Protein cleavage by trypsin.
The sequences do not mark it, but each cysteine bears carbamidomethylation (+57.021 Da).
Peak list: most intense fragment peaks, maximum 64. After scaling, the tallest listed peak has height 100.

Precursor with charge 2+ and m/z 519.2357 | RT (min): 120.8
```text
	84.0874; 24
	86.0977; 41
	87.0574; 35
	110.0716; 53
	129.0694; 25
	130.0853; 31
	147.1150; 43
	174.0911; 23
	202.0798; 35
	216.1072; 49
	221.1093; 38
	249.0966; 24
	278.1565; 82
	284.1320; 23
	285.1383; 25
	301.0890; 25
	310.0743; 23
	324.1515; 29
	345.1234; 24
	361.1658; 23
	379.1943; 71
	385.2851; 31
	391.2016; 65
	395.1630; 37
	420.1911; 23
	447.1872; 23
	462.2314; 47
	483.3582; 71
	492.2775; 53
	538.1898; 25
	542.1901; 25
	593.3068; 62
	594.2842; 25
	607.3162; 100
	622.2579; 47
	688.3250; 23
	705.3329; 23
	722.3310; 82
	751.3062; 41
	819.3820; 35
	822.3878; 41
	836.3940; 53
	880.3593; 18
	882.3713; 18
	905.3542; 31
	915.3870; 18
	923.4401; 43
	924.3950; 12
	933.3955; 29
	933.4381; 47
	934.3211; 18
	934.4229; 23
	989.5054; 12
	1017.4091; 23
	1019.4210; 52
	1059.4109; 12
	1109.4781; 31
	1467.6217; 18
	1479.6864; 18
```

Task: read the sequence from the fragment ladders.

From precursor m/z 519.2357 and charge 2+, the neutral mass comes to 1036.457 Da.

From a start of water plus a proton (19.018), the y ions read from the C-terminal end:
y1 147.1150: +128.0972 = K
y2 278.1565: +131.0415 = M
y3 379.1943: +101.0378 = T
y4 492.2775: +113.0832 = L/I
y5 607.3162: +115.0387 = D
y6 722.3310: +115.0148 = D
What remains between the final y ion and the whole peptide (MH+)? 315.13 = tentatively E + W, order unknown

That gives <315.13>DDLTMK; these steps do not settle the rest. Read L as L or I.

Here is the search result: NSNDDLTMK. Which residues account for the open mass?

NSN accounts for the 315.13 gap (calc. 315.118).
Calculated mass 1036.450 Da; observed 1036.457 Da.

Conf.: confident
Assignments: 86.0977 = L/I immonium, 87.0574 = a1, 130.0853 = y1-NH3, 147.1150 = y1, 174.0911 = a2, 202.0798 = b2, 278.1565 = y2, 379.1943 = y3, 462.2314 = y8^2, 492.2775 = y4, 607.3162 = y5, 705.3329 = y6-NH3, 722.3310 = y6, 819.3820 = y7-NH3, 836.3940 = y7, 923.4401 = y8